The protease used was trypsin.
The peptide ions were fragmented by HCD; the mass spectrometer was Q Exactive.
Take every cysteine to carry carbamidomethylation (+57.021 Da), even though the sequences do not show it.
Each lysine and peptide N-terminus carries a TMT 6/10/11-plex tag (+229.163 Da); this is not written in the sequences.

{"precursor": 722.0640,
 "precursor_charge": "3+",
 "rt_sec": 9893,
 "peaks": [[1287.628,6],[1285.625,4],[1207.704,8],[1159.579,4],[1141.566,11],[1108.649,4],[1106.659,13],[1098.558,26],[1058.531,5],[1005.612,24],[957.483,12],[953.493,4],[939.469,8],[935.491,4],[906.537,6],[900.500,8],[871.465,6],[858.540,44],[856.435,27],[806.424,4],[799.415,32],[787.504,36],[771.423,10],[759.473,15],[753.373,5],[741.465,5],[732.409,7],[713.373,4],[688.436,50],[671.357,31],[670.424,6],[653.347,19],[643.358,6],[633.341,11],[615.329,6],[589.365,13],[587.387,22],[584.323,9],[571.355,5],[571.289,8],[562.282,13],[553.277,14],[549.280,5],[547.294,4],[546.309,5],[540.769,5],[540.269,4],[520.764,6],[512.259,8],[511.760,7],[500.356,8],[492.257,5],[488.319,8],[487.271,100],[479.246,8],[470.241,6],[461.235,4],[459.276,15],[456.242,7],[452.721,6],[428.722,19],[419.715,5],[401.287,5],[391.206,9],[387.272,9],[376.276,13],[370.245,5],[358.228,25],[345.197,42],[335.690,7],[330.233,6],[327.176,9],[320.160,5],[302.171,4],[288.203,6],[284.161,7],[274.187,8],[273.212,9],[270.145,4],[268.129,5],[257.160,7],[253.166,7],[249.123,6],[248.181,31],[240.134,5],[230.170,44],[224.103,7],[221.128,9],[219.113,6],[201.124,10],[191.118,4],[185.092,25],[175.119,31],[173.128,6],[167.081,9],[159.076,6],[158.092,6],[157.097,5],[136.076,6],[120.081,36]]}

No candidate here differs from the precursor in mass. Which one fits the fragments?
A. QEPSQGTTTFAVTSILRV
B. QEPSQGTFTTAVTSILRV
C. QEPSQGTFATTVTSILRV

The answer is A. Looking at matched b and y ions, we get 19 for A, 15 for B and 14 for C.

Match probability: 99%
Fragment assignments: 487.27 = b2 | 688.44 = y6 | 858.54 = y8 | 230.17 = whole tag | 787.50 = y7 | 120.08 = immonium F | 799.42 = b5 | 671.36 = b4 | 856.44 = b6 | 358.23 = b1 | 185.09 = int PS | 1005.61 = y9 | 587.39 = y5 | 653.35 = b4-18 | 459.28 = a2 | 1106.66 = y10 | 957.48 = b7 | 1141.57 = b9-18 | 771.42 = a5 | 201.12 = int VT | 221.13 = int TF-28 | 167.08 = int PS-18 | 584.32 = b3 | 387.27 = y3 | 500.36 = y4 | 274.19 = y2 | 939.47 = b7-18 | 1207.70 = y11 | 284.16 = int TSI-18 | 257.16 = y2-17 | 249.12 = int TF | 219.11 = int FA | 173.13 = int VT-28 | 330.23 = a1 | 670.42 = y6-18 | 643.36 = a4 | 470.24 = b2-17 | 159.08 = int GT | 157.10 = int PS-28 | 1058.53 = b8 | 320.16 = int TFA | 370.25 = y3-17 | 302.17 = int TSI | 1159.58 = b9 | 191.12 = int FA-28